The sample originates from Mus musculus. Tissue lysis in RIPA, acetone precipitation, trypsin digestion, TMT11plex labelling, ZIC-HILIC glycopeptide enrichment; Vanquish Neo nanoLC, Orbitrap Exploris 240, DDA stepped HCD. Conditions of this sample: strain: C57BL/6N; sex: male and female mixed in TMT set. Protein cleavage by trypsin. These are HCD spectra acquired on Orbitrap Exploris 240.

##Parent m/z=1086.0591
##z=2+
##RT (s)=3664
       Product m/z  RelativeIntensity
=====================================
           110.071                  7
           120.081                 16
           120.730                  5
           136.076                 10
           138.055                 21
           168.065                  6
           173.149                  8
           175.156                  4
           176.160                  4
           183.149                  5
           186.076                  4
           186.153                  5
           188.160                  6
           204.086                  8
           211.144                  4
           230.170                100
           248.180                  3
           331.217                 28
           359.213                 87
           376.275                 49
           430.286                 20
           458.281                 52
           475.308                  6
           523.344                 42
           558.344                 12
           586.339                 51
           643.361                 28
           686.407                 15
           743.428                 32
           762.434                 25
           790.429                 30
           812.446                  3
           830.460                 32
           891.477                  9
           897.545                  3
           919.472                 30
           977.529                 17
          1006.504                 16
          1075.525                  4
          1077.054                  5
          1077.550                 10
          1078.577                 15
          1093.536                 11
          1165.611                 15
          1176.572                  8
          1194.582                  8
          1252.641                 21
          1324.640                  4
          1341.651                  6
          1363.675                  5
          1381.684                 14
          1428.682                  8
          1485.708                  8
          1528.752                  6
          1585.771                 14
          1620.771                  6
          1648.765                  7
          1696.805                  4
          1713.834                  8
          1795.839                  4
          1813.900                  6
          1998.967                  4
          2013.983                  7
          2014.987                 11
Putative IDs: {"[+229.1629]-EVQGFESSTFSGYFK[+229.1629]": 0.99}
Mods: a TMT 6/10/11-plex tag on the N-terminus and a TMT 6/10/11-plex tag on K15; Calculated mass: 2170.0988 Da; Explained intensity: 87%; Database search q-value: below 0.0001; Protein: Gelsolin (Gsn, P13020); Position in protein: 146-160; Taxon: Mus musculus; Observed mass: 2170.104 Da; Order not shown by the fragments: none
Annotated peaks: 376.28: y1, 523.34: y2, 686.41: y3, 743.43: y4, 830.46: y5, 977.53: y6, 1078.58: y7, 1165.61: y8, 1252.64: y9, 1381.68: y10, 1528.75: y11, 1585.77: y12, 1713.83: y13, 359.21: b1, 458.28: b2, 586.34: b3, 643.36: b4, 790.43: b5, 919.47: b6, 1006.50: b7, 1093.54: b8, 1194.58: b9, 1341.65: b10, 1428.68: b11, 1485.71: b12, 1648.77: b13, 1795.84: b14, 812.45: y5-H2O, 1363.68: y10-H2O, 1696.81: y13-NH3, 1075.53: b8-H2O, 1176.57: b9-H2O, 331.22: a1, 430.29: a2, 558.34: a3, 762.43: a5, 891.48: a6, 1620.77: a13, 1077.05: precursor-H2O^2+, 1077.55: precursor-NH3^2+, 120.08: F immonium, 136.08: Y immonium, 230.17: cleaved tag